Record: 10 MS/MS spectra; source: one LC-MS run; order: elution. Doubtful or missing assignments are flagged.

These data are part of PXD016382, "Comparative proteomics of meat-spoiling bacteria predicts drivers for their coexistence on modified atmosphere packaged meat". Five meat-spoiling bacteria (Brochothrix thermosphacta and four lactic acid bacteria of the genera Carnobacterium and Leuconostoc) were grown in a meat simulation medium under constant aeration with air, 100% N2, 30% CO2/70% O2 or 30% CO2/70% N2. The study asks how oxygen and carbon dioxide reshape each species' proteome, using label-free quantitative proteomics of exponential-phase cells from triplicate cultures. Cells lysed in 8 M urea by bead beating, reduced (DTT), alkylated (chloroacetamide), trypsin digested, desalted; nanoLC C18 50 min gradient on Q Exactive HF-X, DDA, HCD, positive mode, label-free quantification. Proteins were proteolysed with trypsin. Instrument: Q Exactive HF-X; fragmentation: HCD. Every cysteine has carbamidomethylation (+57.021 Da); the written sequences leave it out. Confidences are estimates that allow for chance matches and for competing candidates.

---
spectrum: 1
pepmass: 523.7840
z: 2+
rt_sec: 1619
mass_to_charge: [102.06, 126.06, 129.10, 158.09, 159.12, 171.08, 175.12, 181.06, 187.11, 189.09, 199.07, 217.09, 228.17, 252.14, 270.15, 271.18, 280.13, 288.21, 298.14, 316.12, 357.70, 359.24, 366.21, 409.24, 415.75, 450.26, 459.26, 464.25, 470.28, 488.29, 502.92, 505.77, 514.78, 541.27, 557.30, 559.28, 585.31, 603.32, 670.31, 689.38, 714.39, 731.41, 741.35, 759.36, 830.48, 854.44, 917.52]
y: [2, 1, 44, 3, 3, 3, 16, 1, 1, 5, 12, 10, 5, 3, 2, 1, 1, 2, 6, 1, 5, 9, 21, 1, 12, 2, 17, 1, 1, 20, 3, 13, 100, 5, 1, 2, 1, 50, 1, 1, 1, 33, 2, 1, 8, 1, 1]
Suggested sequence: ESVKDEAIR [99%]
Explained intensity: 83%
Backbone bonds with an ion: 8 of 8
Taxon: Brochothrix thermosphacta
Fragment matches:
a1 102.06
y1-NH3 158.09
int(SV-CO) 159.12
y1 175.12
int(SV) 187.11
a2 189.09
b2-H2O 199.07
b2 217.09
int(VK) 228.17
y2-NH3 271.18
y2 288.21
b3-H2O 298.14
int(DEA) 316.12
y6-NH3 2+ 357.70
y3 359.24
y6 2+ 366.21
y7 2+ 415.75
y8-H2O 2+ 450.26
y8 2+ 459.26
y4-H2O 470.28
y4 488.29
prec-H2O 2+ 514.78
b5-H2O 541.27
b5 559.28
y5-H2O 585.31
y5 603.32
b6-H2O 670.31
y6-NH3 714.39
y6 731.41
b7-H2O 741.35
b7 759.36
y7 830.48
b8-H2O 854.44
y8 917.52

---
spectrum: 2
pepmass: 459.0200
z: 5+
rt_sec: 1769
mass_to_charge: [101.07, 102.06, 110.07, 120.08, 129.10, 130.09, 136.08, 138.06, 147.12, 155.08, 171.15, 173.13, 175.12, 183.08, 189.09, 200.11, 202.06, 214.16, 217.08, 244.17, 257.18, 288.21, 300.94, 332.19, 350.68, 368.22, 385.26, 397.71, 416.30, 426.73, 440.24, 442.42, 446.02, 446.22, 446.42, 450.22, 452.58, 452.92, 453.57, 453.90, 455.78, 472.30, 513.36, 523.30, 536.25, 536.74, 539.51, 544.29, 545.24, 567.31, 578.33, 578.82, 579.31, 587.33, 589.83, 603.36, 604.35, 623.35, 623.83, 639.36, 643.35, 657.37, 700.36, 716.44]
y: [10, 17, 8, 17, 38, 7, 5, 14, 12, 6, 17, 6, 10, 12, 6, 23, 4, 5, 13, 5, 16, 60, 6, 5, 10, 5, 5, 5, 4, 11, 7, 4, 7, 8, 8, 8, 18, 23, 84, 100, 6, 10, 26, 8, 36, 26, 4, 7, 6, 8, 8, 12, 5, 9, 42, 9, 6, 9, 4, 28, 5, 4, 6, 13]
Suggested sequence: AM(ox)EDHENSEEGKAGFEPLRK as its M+1 isotope [30%]
Fragment matches:
immonium E 102.06
immonium H 110.07
immonium F 120.08
y1-H2O 129.10
y1-NH3 130.09
y1 147.12
b2-CH4SO 155.08
y4 2+ 257.18
y10 3+ 368.22
y3 416.30
prec-CH4SO 5+ 446.02
prec-CH4SO 5+ iso1 446.22
prec-CH4SO 5+ iso2 446.42
y4 513.36

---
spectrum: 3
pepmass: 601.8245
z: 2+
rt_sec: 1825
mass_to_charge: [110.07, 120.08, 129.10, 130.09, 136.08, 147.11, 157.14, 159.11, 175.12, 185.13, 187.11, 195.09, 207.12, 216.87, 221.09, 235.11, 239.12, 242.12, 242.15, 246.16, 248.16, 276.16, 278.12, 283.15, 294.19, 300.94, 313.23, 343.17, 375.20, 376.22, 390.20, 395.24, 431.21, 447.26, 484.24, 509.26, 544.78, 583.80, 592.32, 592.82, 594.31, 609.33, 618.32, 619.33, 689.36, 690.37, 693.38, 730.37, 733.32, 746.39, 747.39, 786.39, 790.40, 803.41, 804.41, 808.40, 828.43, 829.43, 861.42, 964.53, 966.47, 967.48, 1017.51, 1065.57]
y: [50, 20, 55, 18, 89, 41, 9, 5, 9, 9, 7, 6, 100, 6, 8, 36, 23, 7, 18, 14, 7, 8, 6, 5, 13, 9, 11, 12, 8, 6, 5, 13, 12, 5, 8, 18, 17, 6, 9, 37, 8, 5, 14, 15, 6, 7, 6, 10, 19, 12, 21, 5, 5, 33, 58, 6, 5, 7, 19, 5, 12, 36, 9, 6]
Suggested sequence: HTQQVVN(deam)TFK [99%]
Explained intensity: 29%
Backbone bonds with an ion: 7 of 9
Fragment matches:
immonium H 110.07
immonium F 120.08
y1-H2O 129.10
y1-NH3 130.09
y1 147.11
b2 239.12
y2 294.19
y3 395.24
prec-H2O 2+ 592.82
b5 594.31
y5 609.33
b6 693.38
b7-H2O 790.40
b7 808.40
y8 964.53
y9 1065.57

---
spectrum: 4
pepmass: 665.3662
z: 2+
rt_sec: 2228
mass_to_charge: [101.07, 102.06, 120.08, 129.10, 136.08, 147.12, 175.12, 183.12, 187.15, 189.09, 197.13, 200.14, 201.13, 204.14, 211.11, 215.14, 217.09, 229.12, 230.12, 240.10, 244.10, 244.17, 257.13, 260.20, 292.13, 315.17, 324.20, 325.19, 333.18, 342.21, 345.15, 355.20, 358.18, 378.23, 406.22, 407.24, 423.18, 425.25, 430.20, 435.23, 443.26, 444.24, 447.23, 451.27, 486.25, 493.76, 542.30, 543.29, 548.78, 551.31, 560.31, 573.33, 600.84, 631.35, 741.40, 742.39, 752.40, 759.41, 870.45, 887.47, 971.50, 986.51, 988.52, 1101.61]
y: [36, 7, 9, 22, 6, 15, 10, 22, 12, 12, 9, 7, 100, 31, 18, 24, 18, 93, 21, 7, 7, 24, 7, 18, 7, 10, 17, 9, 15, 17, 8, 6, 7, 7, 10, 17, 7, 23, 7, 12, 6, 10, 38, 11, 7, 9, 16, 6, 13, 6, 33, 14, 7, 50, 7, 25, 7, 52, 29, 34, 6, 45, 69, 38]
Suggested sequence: EVLTQQALNEGK [99%]
Explained intensity: 76%
Backbone bonds with an ion: 11 of 11
Taxon: Brochothrix thermosphacta
Fragment matches:
immonium Q 101.07
a1 102.06
y1-H2O 129.10
y1 147.12
int(LT-CO) 187.15
int(LT-H2O) 197.13
a2 201.13
y2 204.14
b2-H2O 211.11
int(LT) 215.14
b2 229.12
int(TQ) 230.12
int(NE) 244.10
int(QQ) 257.13
y3-H2O 315.17
b3-H2O 324.20
y3 333.18
b3 342.21
int(TQQ) 358.18
b4-H2O 425.25
y4-NH3 430.20
y8-H2O 2+ 435.23
b4 443.26
y8 2+ 444.24
y4 447.23
y9-NH3 2+ 486.25
y5-H2O 542.30
y10 2+ 551.31
y5 560.31
y11 2+ 600.84
y6 631.35
y7-H2O 741.40
y7-NH3 742.39
b7-H2O 752.40
y7 759.41
y8-NH3 870.45
y8 887.47
y9-NH3 971.50
y9 988.52
y10 1101.61

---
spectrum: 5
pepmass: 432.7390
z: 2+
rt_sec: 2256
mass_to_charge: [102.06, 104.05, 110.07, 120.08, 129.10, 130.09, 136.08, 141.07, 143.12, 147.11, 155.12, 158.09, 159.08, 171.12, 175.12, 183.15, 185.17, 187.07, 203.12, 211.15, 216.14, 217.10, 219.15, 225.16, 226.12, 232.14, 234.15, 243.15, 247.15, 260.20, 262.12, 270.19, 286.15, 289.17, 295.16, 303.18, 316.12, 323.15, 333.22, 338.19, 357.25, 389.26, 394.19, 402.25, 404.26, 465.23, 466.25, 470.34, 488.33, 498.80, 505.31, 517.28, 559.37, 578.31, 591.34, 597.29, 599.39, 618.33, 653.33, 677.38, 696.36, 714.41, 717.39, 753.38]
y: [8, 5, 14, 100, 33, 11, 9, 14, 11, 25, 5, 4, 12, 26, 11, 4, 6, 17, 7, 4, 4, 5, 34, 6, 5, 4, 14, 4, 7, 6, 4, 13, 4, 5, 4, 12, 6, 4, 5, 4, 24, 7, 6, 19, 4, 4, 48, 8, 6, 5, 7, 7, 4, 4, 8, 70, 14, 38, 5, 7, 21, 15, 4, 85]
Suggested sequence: FVTDIGGR [98%]
Explained intensity: 26%
Backbone bonds with an ion: 7 of 7
Fragment matches:
immonium F 120.08
y1-NH3 158.09
y1 175.12
a2 219.15
y2 232.14
b2 247.15
y3 289.17
y4 402.25
y5 517.28
y6 618.33
y7 717.39

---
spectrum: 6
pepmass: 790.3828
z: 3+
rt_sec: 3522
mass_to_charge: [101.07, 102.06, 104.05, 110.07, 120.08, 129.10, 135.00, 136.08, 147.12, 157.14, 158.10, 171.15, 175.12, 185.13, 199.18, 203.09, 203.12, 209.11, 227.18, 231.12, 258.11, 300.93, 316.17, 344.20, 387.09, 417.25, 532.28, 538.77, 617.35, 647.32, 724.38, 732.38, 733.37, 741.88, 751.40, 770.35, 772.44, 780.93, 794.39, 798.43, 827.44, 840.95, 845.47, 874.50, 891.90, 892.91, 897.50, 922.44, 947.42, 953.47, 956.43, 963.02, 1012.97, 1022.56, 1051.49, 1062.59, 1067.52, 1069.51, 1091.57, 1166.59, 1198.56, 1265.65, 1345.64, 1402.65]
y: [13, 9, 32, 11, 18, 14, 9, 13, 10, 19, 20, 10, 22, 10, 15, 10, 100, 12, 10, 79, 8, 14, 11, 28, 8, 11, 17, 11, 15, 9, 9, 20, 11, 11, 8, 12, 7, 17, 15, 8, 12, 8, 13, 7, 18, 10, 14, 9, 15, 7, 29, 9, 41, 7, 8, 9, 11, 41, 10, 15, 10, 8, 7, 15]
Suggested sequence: MVIIEGADHGFFEQFDDIER as its M+1 isotope [90%]
Explained intensity: 59%
Backbone bonds with an ion: 15 of 19
Fragment matches:
immonium Q 101.07
immonium E 102.06
immonium M 104.05
immonium H 110.07
immonium F 120.08
y1 175.12
int(II-CO) 199.18
a2 203.12
int(II) 227.18
b2 231.12
int(EQ) 258.11
b3 344.20
y3 417.25
y4 532.28
y5 647.32
y12 2+ 770.35
y6 794.39
y15 2+ 891.90
y7 922.44
y16-H2O 2+ 947.42
y16 2+ 956.43
y17 2+ 1012.97
y8 1051.49
y18 2+ 1069.51
y9 1198.56
y10 1345.64
y11 1402.65

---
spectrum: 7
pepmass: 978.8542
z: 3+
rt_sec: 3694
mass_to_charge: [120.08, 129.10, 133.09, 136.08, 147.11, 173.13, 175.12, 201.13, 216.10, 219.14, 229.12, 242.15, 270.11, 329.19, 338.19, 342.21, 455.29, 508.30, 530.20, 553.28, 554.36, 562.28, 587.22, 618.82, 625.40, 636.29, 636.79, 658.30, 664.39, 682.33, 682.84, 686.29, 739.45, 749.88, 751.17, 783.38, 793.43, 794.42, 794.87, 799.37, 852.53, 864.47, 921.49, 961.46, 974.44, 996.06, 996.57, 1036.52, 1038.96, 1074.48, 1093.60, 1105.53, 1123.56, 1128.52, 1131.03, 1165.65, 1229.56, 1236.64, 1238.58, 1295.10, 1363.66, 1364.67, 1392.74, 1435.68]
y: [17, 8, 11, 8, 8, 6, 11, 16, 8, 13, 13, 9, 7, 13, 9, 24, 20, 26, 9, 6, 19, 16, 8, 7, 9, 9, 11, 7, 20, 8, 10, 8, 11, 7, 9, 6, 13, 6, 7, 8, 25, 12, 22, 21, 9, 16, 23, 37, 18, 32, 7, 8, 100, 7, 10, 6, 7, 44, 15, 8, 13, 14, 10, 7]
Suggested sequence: EVLLVANIGSPGDM(ox)EGVISN(deam)GAEGVGLYR as its M+1 isotope [90%]
Explained intensity: 56%
Backbone bonds with an ion: 19 of 28
Fragment matches:
immonium Y 136.08
y1 175.12
a2 201.13
b2 229.12
int(PGD) 270.11
y2 338.19
b3 342.21
b4 455.29
y4 508.30
y11-H2O 2+ 553.28
b5 554.36
y11 2+ 562.28
y12 2+ 618.82
b6 625.40
y6 664.39
b7 739.45
y7 793.43
b8 852.53
y8 864.47
y9 921.49
b10 996.57
y10 1036.52
y11-H2O 1105.53
y11 1123.56
y12 1236.64
y14 1392.74

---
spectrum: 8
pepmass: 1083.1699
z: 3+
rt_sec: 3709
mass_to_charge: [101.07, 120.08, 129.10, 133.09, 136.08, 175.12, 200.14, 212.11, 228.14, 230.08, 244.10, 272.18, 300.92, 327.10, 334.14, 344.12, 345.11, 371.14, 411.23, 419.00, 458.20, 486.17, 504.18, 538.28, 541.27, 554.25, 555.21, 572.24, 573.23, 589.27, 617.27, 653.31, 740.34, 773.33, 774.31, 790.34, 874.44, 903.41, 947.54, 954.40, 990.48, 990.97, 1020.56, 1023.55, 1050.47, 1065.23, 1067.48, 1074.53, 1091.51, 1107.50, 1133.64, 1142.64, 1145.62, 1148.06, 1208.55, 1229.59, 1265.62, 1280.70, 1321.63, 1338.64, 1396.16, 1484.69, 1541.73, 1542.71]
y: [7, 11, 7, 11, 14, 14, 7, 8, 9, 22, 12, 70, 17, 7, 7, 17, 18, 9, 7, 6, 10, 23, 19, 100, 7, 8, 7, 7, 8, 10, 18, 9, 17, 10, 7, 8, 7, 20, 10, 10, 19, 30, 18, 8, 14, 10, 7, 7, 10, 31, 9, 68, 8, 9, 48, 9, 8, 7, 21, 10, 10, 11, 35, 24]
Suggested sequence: DNNLDFAYISN(deam)PNNIGYITGFYSDPHER [35%]; or DNNLDFAYISNPN(deam)NIGYITGFYSDPHER [35%]; or DNNLDFAYISNPNN(deam)IGYITGFYSDPHER [20%]
Localization is not certain.
Taxon: Brochothrix thermosphacta
Fragment matches under the best match:
immonium F 120.08
immonium Y 136.08
y1 175.12
int(NL-CO) 200.14
y3-H2O 2+ 212.11
int(NL) 228.14
b2 230.08
b3-NH3 327.10
int(DFA) 334.14
b3 344.12
y4 538.28
y9 2+ 554.25
b5-NH3 555.21
b5 572.24
y5 653.31
y6 740.34
b7-NH3 773.33
b7 790.34
y7 903.41
y17 2+ 990.48
y8 1050.47
y19 2+ 1091.51
y9 1107.50
y20 2+ 1148.06
y10 1208.55
y21 2+ 1229.59
y11 1321.63
y23 2+ 1338.64
y24 2+ 1396.16
y12 1484.69
y13 1541.73

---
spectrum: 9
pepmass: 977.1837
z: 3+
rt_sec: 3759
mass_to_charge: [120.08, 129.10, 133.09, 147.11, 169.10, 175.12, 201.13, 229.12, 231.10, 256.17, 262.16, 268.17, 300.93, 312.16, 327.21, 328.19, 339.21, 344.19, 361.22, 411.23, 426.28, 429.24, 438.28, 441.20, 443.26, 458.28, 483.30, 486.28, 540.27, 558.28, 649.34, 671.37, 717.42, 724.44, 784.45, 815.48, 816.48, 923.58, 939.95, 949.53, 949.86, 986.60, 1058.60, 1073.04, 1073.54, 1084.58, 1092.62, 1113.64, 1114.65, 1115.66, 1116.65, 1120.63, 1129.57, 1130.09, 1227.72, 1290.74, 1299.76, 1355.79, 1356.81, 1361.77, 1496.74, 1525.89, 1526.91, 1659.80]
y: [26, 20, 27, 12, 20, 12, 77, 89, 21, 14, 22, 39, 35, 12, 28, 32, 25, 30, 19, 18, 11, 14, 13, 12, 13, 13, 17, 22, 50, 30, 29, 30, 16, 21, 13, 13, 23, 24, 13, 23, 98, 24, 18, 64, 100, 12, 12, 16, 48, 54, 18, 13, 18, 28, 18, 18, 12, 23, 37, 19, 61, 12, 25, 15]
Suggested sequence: DIVTEILPAVAFYPAEDYHQAFYKK as its M+1 isotope [90%]
Explained intensity: 49%
Backbone bonds with an ion: 12 of 24
Taxon: Brochothrix thermosphacta
Fragment matches:
immonium F 120.08
y1-H2O 129.10
y1 147.11
a2 201.13
b2 229.12
int(PAV) 268.17
b3 328.19
int(PAVA) 339.21
int(TEI) 344.19
b4-H2O 411.23
b4 429.24
y3 438.28
int(IVTE) 443.26
int(PAVAF) 486.28
b5-H2O 540.27
b5 558.28
int(PAVAFY) 649.34
b6 671.37
b7 784.45
b19 2+ 1073.04
b19 2+ iso1 1073.54
y8 1084.58
y19 2+ 1129.57
y12 1496.74
y13 1659.80

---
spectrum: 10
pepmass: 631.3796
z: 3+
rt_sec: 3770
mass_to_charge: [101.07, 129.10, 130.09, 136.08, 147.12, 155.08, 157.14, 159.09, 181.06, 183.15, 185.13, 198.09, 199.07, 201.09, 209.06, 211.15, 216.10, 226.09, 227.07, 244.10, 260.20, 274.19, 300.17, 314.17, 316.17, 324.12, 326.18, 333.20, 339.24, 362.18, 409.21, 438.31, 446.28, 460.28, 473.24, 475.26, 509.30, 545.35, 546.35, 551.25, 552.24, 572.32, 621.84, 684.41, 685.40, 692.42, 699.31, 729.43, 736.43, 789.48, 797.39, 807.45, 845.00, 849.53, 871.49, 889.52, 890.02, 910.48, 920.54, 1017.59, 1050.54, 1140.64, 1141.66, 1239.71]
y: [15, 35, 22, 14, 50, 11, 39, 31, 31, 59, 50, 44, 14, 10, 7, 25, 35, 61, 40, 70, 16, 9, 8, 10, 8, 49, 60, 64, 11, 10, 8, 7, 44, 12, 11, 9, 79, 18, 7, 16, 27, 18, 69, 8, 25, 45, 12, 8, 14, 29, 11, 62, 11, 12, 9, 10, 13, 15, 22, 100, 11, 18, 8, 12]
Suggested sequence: IAEPLKVYQLLYAELK as its M+1 isotope [99%]
Explained intensity: 28%
Backbone bonds with an ion: 11 of 15
Taxon: Brochothrix thermosphacta
Fragment matches:
immonium Q 101.07
y1-H2O 129.10
y1-NH3 130.09
immonium Y 136.08
y1 147.12
a2 157.14
b2 185.13
y2 260.20
b3 314.17
int(PLK) 339.24
int(PLKV) 438.31
y4 460.28
y11 2+ 684.41
y6 736.43
y13 2+ 789.48
b14-H2O 2+ 807.45
y14-H2O 2+ 845.00
y7 849.53
y15 2+ 889.52
y15 2+ iso1 890.02
y9 1140.64
y10 1239.71